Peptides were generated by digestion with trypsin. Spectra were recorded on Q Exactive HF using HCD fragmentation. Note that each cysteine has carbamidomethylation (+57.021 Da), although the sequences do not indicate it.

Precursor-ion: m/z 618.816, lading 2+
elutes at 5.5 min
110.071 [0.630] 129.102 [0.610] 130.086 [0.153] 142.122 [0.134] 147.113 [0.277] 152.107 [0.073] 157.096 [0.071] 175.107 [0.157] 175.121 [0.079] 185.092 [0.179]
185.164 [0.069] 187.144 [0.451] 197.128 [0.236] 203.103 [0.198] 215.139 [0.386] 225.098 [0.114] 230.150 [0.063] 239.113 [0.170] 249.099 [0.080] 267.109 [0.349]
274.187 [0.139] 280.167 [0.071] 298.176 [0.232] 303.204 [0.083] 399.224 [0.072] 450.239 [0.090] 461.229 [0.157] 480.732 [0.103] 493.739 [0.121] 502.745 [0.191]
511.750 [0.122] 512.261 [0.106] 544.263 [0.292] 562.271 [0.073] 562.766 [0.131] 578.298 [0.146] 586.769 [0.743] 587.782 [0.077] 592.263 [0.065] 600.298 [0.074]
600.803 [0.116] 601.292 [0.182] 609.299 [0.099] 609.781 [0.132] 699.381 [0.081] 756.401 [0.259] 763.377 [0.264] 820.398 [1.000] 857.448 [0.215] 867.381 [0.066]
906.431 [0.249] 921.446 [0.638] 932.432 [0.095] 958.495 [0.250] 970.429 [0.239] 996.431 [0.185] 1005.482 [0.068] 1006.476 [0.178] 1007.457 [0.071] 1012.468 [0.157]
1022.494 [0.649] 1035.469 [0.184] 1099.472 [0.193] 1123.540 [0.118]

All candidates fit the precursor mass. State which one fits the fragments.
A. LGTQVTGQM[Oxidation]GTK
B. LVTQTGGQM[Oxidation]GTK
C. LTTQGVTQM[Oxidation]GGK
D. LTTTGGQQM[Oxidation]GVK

D, that is, LTTTGGQQM[Oxidation]GVK.

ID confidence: very strong, 99%
Assignments: [(147.113, "y1"), (303.204, "y3"), (450.239, "y4"), (578.298, "y5"), (763.377, "y7"), (820.398, "y8"), (921.446, "y9"), (461.229, "y9^2+"), (1022.494, "y10"), (511.750, "y10^2+"), (1123.540, "y11"), (562.271, "y11^2+"), (215.139, "b2"), (129.102, "y1-H2O"), (130.086, "y1-NH3"), (699.381, "y7-CH4SO"), (756.401, "y8-CH4SO"), (857.448, "y9-CH4SO"), (958.495, "y10-CH4SO"), (502.745, "y10-H2O^2+"), (197.128, "b2-H2O"), (298.176, "b3-H2O"), (399.224, "b4-H2O"), (187.144, "a2"), (157.096, "internal GV"), (175.107, "internal TT-CO"), (185.092, "internal TT-H2O"), (203.103, "internal TT")]